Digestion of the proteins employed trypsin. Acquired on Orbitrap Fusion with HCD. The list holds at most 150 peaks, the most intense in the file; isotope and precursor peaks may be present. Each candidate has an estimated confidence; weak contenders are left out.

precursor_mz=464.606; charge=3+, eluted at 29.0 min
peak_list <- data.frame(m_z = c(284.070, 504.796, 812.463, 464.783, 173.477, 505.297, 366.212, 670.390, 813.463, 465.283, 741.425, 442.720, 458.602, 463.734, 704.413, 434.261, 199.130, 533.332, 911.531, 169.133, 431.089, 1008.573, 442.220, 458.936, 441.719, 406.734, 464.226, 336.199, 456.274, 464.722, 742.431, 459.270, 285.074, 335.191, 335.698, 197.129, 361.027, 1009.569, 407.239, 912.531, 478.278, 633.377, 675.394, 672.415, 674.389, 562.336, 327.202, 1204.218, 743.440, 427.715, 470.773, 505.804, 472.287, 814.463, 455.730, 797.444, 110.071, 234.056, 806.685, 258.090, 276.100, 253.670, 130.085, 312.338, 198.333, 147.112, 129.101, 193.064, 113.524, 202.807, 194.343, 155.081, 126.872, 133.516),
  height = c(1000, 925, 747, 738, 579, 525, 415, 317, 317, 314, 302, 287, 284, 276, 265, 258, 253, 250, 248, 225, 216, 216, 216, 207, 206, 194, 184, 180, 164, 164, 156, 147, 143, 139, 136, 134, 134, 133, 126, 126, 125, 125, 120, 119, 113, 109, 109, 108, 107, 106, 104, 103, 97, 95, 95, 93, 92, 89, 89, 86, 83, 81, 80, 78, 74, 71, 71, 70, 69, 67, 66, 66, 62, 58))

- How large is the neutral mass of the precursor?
  From (m/z − 1.00728) × 3 we get 1390.796 Da.

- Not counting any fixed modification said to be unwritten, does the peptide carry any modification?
  No, nothing to report.

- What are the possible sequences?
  {"QAALPVAAHVVSTK": "secure"}

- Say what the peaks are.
  110.071 [immonium H], 129.101 [y1-H2O], 130.085 [y1-NH3], 147.112 [y1], 169.133 [PV-CO internal], 197.129 [PV internal], 335.191 [y3], 335.698 [y6++], 366.212 [b4-H2O], 406.734 [y8++], 407.239 [AHVV internal], 434.261 [y4], 456.274 [y9++], 458.602 [prec-H2O+++], 458.936 [prec-H2O+++ M+1], 459.270 [prec-H2O+++ M+2], 470.773 [b10-H2O++], 504.796 [y10++], 505.297 [y10++ M+1], 533.332 [y5], 562.336 [b6-H2O], 633.377 [b7-H2O], 670.390 [y6], 704.413 [b8-H2O], 741.425 [y7], 742.431 [y7 M+1], 743.440 [y7 M+2], 812.463 [y8], 813.463 [y8 M+1], 814.463 [y8 M+2], 911.531 [y9], 912.531 [y9 M+1], 1008.573 [y10], 1009.569 [y10 M+1]

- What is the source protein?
  60S ribosomal protein L21 (rpl21b, B6JXL3), residues 131 to 144.